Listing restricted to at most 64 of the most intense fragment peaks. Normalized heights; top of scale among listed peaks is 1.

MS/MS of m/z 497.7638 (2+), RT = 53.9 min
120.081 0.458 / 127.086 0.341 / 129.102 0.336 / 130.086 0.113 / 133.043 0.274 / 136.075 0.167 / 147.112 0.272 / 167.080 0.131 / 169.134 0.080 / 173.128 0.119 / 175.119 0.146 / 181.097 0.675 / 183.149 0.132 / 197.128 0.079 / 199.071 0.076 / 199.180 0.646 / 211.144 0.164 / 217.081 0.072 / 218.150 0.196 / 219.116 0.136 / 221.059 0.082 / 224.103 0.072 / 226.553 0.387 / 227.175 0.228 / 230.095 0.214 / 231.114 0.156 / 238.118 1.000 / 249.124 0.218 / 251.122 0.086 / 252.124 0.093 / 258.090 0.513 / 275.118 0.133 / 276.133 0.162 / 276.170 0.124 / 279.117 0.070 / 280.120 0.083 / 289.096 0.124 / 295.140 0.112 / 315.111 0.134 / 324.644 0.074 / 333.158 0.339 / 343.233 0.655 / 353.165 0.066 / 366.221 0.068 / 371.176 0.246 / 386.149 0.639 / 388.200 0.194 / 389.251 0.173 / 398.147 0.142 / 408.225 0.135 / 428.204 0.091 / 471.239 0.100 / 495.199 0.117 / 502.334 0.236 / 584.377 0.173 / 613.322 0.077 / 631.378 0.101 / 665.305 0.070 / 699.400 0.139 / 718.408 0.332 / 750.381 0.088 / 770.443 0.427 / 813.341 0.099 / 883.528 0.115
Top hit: EFSELITR, probability 90%
Modifications: none
Theoretical neutral mass: 993.5131 Da
Error: -0.1 ppm
Intensity explained: 13%
From protein: DNA protecting protein DprA (Ferpe_1829, H9UED7)
Position in protein: 43-50
Organism: Fervidobacterium pennivorans
Precursor neutral mass: 993.513 Da
Stretches of unproven order: E1-F2
Fragment ions: imm F = 120.081, y1 = 175.119, a2 = 249.124, y2 = 276.170, y3 = 389.251, y4 = 502.334, y5 = 631.378, y6 = 718.408

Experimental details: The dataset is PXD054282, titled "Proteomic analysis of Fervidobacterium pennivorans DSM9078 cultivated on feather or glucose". The biological material was derived from Fervidobacterium pennivorans DSM 9078. Experimental condition: strain: DSM 9078; genome: CP003260. For digestion, trypsin was used. The instrument was Orbitrap Exploris 480.